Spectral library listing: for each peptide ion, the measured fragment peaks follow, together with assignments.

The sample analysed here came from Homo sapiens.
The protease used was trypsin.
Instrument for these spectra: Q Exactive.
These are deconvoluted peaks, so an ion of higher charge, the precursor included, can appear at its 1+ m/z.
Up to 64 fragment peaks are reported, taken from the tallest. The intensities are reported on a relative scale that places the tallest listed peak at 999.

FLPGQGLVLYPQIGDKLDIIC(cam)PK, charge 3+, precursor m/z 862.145
186.09 23 int. GQ
213.16 39 int. LV
226.12 101 int. PQ
226.15 40 y2-H2O
233.16 215 a2
237.13 20
243.11 32
244.17 228 y2
261.16 55 b2
270.18 85 int. GLV
283.14 284 int. PGQ
299.17 19 int. QGL
339.20 37 int. PQI
340.16 95 int. PGQG
381.21 20
383.26 24 int. GLVL
404.20 134 y3
408.22 21
424.15 21
425.25 125
436.22 68
453.25 148 int. PGQGL
517.28 45 y4
535.29 45
546.33 24
552.31 102 int. PGQGLV
600.34 20
630.36 53 y5
636.35 46 y11²⁺
665.40 121
671.38 31
731.40 24
745.39 58 y6
770.45 23
775.43 289 y21³⁺
800.46 22
810.43 47
828.46 109
847.96 45
858.47 65 y7
867.45 19
883.54 61
915.47 20
982.60 43
986.56 46 y8
993.07 42 y17²⁺
1053.57 42
1093.62 52
1158.62 162 y10
1253.65 89
1271.70 65 y11
1496.81 999 y13
1659.88 369 y14
1772.93 19
1772.96 257 y15
1807.98 35
1872.03 231 y16
1956.02 27
2042.14 184 y18
2152.17 29 y19-H2O
2227.22 102 y20
2306.24 117 y21-H2O
2323.26 130 b21-H2O
2478.18 144
ID confidence: 99%